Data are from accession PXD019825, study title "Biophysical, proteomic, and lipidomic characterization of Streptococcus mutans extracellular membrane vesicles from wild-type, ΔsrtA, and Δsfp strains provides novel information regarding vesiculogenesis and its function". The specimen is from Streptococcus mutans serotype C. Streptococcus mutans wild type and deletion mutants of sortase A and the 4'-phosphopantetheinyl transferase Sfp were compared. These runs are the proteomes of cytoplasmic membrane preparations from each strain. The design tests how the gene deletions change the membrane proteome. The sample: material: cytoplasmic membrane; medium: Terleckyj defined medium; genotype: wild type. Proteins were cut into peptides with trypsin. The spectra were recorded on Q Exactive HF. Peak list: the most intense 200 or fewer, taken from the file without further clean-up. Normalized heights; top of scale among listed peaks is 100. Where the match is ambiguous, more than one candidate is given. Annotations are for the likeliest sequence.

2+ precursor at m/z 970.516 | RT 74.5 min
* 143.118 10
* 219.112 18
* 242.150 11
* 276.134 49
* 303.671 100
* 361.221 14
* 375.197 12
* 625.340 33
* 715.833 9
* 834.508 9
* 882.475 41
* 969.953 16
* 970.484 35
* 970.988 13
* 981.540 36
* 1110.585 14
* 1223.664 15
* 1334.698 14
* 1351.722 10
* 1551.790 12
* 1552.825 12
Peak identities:
| m/z | ion |
|---|---|
| 375.197 | y(3) +NNK |
| 625.340 | y(5) +HI |
| 882.475 | y(8) +GTV |
| 981.540 | y(9) +V |
| 1110.585 | y(10) +E |
| 1223.664 | y(11) +L |
| 1351.722 | y(12) +Q |
| 1551.790 | y(14) +AE |
| 219.112 | b(2) +AF |
| 276.134 | b(3) +G |
| 1334.698 | y(12)-NH3 |
| 242.150 | int. QL |
Proposed peptides:
1) AFGIAEQLEVGTVHINNK, near certain, 99%
Modifications: none; Calculated mass: 1939.0163 Da; Explained intensity: 55%; Bond coverage: 10 of 17; Taxon: Streptococcus mutans; Precursor neutral mass: 1939.017 Da; Order not fixed by the main ion series: A1-F2, A5-E6, G11-V13, H14-I15, N16-K18